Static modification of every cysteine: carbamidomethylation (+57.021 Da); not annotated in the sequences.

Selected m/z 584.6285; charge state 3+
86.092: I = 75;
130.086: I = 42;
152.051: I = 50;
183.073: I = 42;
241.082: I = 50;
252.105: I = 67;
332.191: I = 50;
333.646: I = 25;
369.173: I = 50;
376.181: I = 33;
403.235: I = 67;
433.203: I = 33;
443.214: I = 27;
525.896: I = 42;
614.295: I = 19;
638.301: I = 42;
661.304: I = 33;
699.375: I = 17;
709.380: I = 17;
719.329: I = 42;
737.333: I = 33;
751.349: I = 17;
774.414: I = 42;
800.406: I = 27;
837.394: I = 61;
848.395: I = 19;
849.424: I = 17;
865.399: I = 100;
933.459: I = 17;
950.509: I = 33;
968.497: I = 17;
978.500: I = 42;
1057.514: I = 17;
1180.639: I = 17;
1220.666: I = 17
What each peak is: 332.191 is y3+ +GQK | 403.235 is y4+ +A | 661.304 is y6+ +EE | 774.414 is y7+ +I | 252.105 is b2+ +NH | 333.646 is b5++ +ERE | 737.333 is b6+ +A | 369.173 is b6++ | 865.399 is b7+ +Q | 433.203 is b7++ | 130.086 is y1-NH3+ | 719.329 is b6-H2O+ | 837.394 is a7+ | 443.214 is internal IEEA
Hits:
- NHEREAQIIEEAGQK (99%)
PTMs: none
Mass error: +2.2 ppm
Share of listed intensity explained: 52%
Organism: Bacillus subtilis
Neutral mass: 1750.864 Da

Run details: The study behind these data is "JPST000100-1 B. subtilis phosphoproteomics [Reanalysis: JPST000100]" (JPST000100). Species: Bacillus subtilis. The sample: extract: phosphopeptide enrichment. Protease for the digest: trypsin. Spectra from TripleTOF 5600.